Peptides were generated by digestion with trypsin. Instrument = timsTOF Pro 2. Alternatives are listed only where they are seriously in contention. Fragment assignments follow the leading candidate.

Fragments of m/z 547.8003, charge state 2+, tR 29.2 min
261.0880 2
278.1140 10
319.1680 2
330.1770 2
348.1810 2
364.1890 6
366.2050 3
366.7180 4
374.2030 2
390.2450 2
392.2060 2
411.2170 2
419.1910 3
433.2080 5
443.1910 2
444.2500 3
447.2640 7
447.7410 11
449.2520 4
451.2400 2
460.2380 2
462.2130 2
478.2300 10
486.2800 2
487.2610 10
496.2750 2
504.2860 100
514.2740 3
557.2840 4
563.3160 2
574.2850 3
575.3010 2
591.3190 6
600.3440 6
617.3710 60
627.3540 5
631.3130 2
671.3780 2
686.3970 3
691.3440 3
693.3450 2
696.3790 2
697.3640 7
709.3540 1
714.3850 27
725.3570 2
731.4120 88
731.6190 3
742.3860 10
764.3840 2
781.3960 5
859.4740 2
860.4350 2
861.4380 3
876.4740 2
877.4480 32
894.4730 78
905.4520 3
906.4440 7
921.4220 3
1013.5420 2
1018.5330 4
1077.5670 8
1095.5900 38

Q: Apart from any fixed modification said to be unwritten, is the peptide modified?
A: Nope.

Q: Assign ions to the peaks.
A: 390.2450 y3; 447.2640 y4; 504.2860 y5; 617.3710 y6; 731.4120 y7; 366.2050 y7 2+; 894.4730 y8; 447.7410 y8 2+; 364.1890 b3; 478.2300 b4; 591.3190 b5; 486.2800 y5-H2O; 487.2610 y5-NH3; 600.3440 y6-NH3; 714.3850 y7-NH3; 876.4740 y8-H2O; 877.4480 y8-NH3; 574.2850 b5-NH3; 631.3130 b6-NH3; 563.3160 a5; 278.1140 int(YN); 330.1770 int(GGSK)

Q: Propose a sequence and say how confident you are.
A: SLYNLGGSKR
Confidence: very strong, 99%

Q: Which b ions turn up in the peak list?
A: b3, b4 and b5.

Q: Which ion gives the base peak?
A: The peak at m/z 504.2860 is the ion y5, which here means the last 5 residues (GGSKR), charge 1+.